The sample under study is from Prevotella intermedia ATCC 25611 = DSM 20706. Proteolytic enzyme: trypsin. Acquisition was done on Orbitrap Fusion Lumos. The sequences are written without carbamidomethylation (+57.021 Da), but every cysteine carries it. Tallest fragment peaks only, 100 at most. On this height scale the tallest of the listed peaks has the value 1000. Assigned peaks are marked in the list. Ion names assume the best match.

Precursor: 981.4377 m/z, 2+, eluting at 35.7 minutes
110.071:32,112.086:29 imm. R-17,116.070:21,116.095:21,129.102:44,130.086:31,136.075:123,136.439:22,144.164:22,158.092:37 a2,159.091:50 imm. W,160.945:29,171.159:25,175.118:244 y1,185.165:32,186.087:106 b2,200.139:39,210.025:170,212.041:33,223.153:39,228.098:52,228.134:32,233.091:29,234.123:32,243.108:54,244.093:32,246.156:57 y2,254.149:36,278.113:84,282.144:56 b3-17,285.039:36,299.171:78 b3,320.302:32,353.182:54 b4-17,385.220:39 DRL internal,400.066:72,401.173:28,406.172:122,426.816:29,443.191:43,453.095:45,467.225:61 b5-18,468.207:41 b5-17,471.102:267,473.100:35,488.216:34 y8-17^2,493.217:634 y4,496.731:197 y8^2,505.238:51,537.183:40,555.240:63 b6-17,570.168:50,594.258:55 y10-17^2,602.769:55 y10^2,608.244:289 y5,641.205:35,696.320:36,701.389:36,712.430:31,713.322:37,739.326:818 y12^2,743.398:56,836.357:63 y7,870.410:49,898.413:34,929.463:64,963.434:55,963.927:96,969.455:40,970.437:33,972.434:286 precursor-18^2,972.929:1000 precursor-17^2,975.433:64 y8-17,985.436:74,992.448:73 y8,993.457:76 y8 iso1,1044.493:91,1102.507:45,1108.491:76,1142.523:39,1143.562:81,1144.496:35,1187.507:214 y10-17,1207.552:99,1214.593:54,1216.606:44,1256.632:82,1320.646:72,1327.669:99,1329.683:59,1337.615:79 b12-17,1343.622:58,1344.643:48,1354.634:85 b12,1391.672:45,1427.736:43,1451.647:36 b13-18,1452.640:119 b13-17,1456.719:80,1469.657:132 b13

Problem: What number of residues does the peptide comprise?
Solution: The peptide is 17 residues long.

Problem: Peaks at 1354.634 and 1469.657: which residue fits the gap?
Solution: Here the gap is 115.023, a match for aspartate (D) with its residue mass of 115.027.

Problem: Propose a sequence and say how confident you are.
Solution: QGIADSWPDRLDDSCAR
Confidence: very high, 99%
Not ruled out: -

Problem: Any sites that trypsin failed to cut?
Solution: Missed cleavages: 1; C-terminal to R10.

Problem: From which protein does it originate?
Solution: L-threonine 3-dehydrogenase (PI172_0022, A0AAD1BG63), residues 286 to 302 (not unique: other genes encoding it, 6).

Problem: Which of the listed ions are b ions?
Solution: b2, b3, b12 and b13.

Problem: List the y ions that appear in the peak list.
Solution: y1, y2, y4, y5, y7, y8, y10 and y12.